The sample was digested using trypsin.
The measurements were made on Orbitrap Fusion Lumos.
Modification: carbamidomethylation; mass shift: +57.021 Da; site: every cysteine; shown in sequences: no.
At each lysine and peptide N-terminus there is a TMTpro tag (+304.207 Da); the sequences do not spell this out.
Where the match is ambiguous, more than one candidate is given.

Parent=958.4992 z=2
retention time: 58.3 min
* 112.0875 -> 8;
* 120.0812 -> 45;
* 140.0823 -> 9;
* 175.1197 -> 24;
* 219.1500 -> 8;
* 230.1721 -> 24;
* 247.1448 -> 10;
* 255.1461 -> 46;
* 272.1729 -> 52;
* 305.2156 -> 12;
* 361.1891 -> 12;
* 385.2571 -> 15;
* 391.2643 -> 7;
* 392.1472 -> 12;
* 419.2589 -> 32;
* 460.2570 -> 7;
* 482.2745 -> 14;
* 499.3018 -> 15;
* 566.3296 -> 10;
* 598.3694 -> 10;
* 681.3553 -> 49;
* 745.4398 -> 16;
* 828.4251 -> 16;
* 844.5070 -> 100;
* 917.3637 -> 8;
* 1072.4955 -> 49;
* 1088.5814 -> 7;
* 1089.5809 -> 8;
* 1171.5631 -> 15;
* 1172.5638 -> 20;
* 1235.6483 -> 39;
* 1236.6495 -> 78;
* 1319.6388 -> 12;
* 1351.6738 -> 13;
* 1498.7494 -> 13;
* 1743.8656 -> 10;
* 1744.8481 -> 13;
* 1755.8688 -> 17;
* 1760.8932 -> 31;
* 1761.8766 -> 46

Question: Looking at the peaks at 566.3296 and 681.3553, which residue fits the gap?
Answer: Measured gap 115.0257 versus residue mass 115.0269: a match to aspartate (D).

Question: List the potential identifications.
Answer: NFDFEDVFVNIPR
Est. probability: 99%

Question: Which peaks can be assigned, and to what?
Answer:
| m/z | ion |
|---|---|
| 175.1197 | y1 |
| 272.1729 | y2 |
| 385.2571 | y3 |
| 499.3018 | y4 |
| 598.3694 | y5 |
| 745.4398 | y6 |
| 844.5070 | y7 |
| 1088.5814 | y9 |
| 1235.6483 | y10 |
| 419.2589 | b1 |
| 566.3296 | b2 |
| 681.3553 | b3 |
| 828.4251 | b4 |
| 1072.4955 | b6 |
| 1171.5631 | b7 |
| 255.1461 | y2-NH3 |
| 482.2745 | y4-NH3 |
| 391.2643 | a1 |
| 219.1500 | int VF-CO |
| 247.1448 | int VF |
| 361.1891 | int FVN |
| 392.1472 | int DFE |
| 460.2570 | int VFVN |
| 112.0875 | immonium R-NH3 |
| 120.0812 | immonium F |
| 305.2156 | whole tag |
| 1089.5809 | y9 isotope |
| 1172.5638 | b7 isotope |

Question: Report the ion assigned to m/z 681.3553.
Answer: m/z 681.3553: b3, the first 3 residues (NFD), charge 1+.

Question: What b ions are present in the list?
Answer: b1, b2, b3, b4, b6 and b7.

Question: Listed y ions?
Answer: y1, y2, y3, y4, y5, y6, y7, y9 and y10.